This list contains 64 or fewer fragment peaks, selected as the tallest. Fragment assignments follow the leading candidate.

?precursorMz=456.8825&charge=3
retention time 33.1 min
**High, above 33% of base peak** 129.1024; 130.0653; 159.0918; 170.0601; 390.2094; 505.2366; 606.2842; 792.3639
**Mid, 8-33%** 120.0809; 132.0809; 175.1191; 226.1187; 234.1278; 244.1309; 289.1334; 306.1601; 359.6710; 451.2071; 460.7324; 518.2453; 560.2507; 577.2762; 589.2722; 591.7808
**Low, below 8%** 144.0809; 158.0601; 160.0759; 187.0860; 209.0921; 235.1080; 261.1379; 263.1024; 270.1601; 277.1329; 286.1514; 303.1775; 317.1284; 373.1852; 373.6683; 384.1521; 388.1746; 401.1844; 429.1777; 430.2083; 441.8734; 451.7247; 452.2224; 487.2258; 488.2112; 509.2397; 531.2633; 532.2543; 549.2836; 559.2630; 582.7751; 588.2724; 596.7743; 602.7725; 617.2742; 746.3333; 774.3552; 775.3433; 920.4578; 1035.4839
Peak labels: 175.1191 -> y(1) +R | 303.1775 -> y(2) +Q | 390.2094 -> y(3) +S | 505.2366 -> y(4) +D | 606.2842 -> y(5) +T | 792.3639 -> y(6) +W | 920.4578 -> y(7) +K | 460.7324 -> y(7)²⁺ | 1035.4839 -> y(8) +D | 518.2453 -> y(8)²⁺ | 591.7808 -> y(9)²⁺ +F | 577.2762 -> b(4) | 286.1514 -> y(2)-NH3 | 373.1852 -> y(3)-NH3 | 487.2258 -> y(4)-H2O | 488.2112 -> y(4)-NH3 | 588.2724 -> y(5)-H2O | 774.3552 -> y(6)-H2O | 775.3433 -> y(6)-NH3 | 388.1746 -> y(6)-NH3²⁺ | 451.7247 -> y(7)-H2O²⁺ | 452.2224 -> y(7)-NH3²⁺ | 509.2397 -> y(8)-H2O²⁺ | 582.7751 -> y(9)-H2O²⁺ | 559.2630 -> b(4)-H2O | 560.2507 -> b(4)-NH3 | 746.3333 -> b(5)-NH3 | 373.6683 -> b(5)-NH3²⁺ | 306.1601 -> a(2) | 549.2836 -> a(4) | 451.2071 -> parent-NH3³⁺ | 235.1080 -> int FD-CO | 244.1309 -> int DK | 263.1024 -> int FD | 430.2083 -> int DKW | 120.0809 -> Imm-F | 159.0918 -> Imm-W
Ranking:
1) WFDKWTDSQR, confident
Modified residues: none
Molecular formula: C63H85N17O18
Calculated mass: 1367.6258 Da
Precursor error: -0.1 ppm
Explained intensity: 64%
Backbone bonds with an ion: 9 of 9
Residues the ladder does not order: none

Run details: Fragmentation was done with HCD. Sample: chemically synthesised peptides.